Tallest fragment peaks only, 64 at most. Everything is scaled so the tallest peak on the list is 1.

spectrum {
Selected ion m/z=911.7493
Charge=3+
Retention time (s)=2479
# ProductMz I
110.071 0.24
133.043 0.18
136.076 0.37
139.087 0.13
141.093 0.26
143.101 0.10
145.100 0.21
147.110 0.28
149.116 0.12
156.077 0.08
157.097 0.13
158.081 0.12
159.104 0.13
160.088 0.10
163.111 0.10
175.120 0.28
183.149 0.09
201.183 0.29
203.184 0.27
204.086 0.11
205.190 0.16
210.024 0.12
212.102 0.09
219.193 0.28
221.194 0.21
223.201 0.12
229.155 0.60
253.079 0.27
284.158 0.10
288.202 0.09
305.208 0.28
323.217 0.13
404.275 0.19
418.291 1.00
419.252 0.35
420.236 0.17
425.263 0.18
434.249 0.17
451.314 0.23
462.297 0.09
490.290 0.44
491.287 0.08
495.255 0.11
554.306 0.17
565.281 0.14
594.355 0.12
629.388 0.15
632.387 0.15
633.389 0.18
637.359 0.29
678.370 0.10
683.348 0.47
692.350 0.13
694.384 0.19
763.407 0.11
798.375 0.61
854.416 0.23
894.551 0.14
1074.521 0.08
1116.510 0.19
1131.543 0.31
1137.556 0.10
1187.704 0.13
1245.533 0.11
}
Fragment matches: 110.071: immonium H, 133.043: immonium C(cam), 136.076: immonium Y, 175.120: y1, 288.202: y2, 419.252: b1, 425.263: y3, 462.297: a2, 490.290: b2, 554.306: y4, 637.359: b3, 683.348: y5, 694.384: b4, 798.375: y6, 854.416: b5, 1074.521: y8, 1116.510: b7, 1131.543: y9
Top candidate: [+304.2054]-NAFGC[+57.0215]FDENNQGYIN[+0.9840]EEHLR via the M+1 peak (strong, 85%)
Mods: an iTRAQ 8-plex tag on the N-terminus, carbamidomethylation on C5 and deamidation on N15
Monoisotopic mass: 2731.2239 Da
Explained intensity: 36%
Source protein: Putative myosin regulatory light chain 2 smooth muscle (C7M84_016912, A0A423SLL0)
Residues: 105-124
Protein's organism: Penaeus vannamei

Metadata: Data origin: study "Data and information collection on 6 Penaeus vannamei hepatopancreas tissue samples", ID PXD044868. The material is from Penaeus vannamei. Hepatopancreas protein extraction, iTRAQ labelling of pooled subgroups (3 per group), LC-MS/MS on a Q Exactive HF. The sample: material: hepatopancreas; treatment: white spot syndrome virus infection; time: 12 h post infection. Protease used: trypsin. Mass spectrometer used: Q Exactive HF.